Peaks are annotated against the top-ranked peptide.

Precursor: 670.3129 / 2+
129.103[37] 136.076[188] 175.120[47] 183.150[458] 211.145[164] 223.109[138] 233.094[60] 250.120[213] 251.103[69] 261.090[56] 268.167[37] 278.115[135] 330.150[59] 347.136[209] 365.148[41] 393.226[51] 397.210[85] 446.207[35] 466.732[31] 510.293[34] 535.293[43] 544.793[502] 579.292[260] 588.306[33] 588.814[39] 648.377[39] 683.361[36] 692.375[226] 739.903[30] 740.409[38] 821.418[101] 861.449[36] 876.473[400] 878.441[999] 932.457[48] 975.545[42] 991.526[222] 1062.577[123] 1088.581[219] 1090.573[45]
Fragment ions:
y1 175.120
y8 932.457
y8++ 466.732
b2 261.090
a2 233.094
Possible sequences: {"MEFPELTEMGR": "good, 90%"}
Molecular formula: C57H90N14O19S2
Matched intensity: 4%
Bond coverage: 3 of 10
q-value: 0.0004
Protein: Gamma-glutamyl phosphate reductase (proA, A0A8S0WG84)
Organism: Acididesulfobacillus acetoxydans
Probably mixed in: YSPIGELGEFAR (2+), giving b2 251.103, y3 393.226, y5 579.292, y6 692.375, y7 821.418, y8 878.441, y9 991.526

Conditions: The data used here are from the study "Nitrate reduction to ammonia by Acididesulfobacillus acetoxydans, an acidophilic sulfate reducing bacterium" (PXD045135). The sample was sourced from Acididesulfobacillus acetoxydans. Recorded for this sample: strain: DSM 29876; material: cells; medium: anoxic basal medium with glycerol and yeast extract; time: mid-exponential phase; treatment: nitrate as electron acceptor (20 mM nitrate). The protease here was trypsin. The peptide ions were fragmented by HCD; the mass spectrometer was Orbitrap Exploris 480.